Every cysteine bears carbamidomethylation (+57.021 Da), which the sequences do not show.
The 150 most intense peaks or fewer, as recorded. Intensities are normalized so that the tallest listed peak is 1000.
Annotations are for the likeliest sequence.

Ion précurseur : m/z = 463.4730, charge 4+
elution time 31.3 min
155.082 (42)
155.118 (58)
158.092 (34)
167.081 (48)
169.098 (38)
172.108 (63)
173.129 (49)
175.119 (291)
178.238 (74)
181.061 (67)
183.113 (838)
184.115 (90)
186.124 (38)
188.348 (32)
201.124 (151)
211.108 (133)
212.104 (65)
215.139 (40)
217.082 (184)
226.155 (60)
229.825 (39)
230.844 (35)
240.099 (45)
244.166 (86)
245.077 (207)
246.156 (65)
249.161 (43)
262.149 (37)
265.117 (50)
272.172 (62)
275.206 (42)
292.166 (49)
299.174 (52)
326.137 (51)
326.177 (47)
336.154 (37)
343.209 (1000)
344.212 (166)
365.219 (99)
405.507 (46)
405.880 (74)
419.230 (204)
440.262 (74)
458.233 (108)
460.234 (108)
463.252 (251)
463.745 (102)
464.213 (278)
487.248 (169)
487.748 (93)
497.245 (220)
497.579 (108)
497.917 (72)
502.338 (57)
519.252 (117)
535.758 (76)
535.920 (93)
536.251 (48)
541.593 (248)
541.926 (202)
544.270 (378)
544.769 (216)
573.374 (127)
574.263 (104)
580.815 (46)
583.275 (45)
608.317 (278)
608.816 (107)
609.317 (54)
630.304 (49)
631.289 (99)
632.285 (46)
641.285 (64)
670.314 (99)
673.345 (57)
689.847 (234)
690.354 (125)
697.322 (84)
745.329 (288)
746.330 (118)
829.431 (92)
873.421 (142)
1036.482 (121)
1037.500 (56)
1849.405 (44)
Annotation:
m/z 175.119: y1 +R
m/z 246.156: y2 +A
m/z 343.209: y3 +P
m/z 172.108: y3 2+
m/z 458.233: y4 +D
m/z 670.314: y6 +PD
m/z 487.248: y8 2+ +FR
m/z 544.270: y9 2+ +N
m/z 608.317: y10 2+ +K
m/z 405.880: y10 3+
m/z 689.847: y11 2+ +Y
m/z 460.234: y11 3+
m/z 541.593: y13 3+ +DE
m/z 697.322: b11 2+
m/z 535.920: b13 3+ +DP
m/z 158.092: y1-NH3
m/z 326.177: y3-NH3
m/z 535.758: y9-NH3 2+
m/z 211.108: b2-H2O
m/z 326.137: b3-H2O
m/z 631.289: b10-NH3 2+
m/z 201.124: a2
m/z 169.098: int PA
m/z 217.082: int DE-CO
m/z 245.077: int DE
m/z 292.166: int YK
m/z 344.212: y3 isotope
m/z 487.748: y8 2+ isotope
m/z 536.251: b13 3+ isotope
m/z 541.926: y13 3+ isotope
m/z 544.769: y9 2+ isotope
m/z 608.816: y10 2+ isotope
m/z 609.317: y10 2+ 2nd isotope
m/z 690.354: y11 2+ isotope
Match: EVDEYKNFRPDDPAR, probability 99%
Modifications: none | Intensity explained: 52% | Protein match: Dynamin-1 (Dnm1, P39053) | Species: Mus musculus

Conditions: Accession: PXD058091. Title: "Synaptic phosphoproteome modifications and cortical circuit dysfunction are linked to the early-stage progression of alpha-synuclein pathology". The sample analysed here came from Mus musculus. Recorded for this sample: strain: C57; material: sensorimotor cortex homogenate; treatment: monomeric alpha-synuclein (control); time: 3 months post-injection; extract: phosphopeptide enrichment (PolyMAC). The digesting enzyme was trypsin. Instrument: Orbitrap Fusion Lumos, HCD.